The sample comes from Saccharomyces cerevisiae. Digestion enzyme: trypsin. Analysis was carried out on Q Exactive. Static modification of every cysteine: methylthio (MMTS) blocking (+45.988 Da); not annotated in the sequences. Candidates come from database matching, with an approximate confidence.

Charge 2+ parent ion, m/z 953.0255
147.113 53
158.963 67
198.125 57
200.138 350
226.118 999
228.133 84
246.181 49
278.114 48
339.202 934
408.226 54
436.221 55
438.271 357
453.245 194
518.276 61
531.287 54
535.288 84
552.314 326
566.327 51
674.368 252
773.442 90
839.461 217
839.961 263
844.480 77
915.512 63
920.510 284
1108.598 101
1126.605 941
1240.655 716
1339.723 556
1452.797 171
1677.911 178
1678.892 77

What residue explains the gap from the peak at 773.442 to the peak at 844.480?
The observed gap, 71.038, agrees with the residue mass of alanine (A), 71.037.

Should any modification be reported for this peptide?
No reportable modification.

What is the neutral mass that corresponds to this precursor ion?
With 1.00728 as the proton mass, (m/z − 1.00728) × 2 = 1904.036 Da.

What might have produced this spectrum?
NIPQIVNPNAAVGVEELK
Chance of being right: 0.99
Not ruled out: none

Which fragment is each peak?
226.118  int. PQ
1126.605  y11
339.202  int. IPQ
1240.655  y12
1339.723  y13
438.271  int. PQIV
200.138  a2
552.314  int. PQIVN
839.961  y16 2+ M+1
674.368  y6
839.461  y16 2+
453.245  b4
1677.911  y16
1452.797  y14
1108.598  y11-H2O
773.442  y7
228.133  b2
844.480  y8
915.512  y9
518.276  y4
436.221  b4-NH3
147.113  y1
566.327  b5

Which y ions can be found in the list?
y1, y4, y6, y7, y8, y9, y11, y12, y13, y14 and y16.

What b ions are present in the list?
b2, b4 and b5.

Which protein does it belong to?
Serine/threonine-protein kinase HAL5 (HAL5, P38970), residues 427 to 444.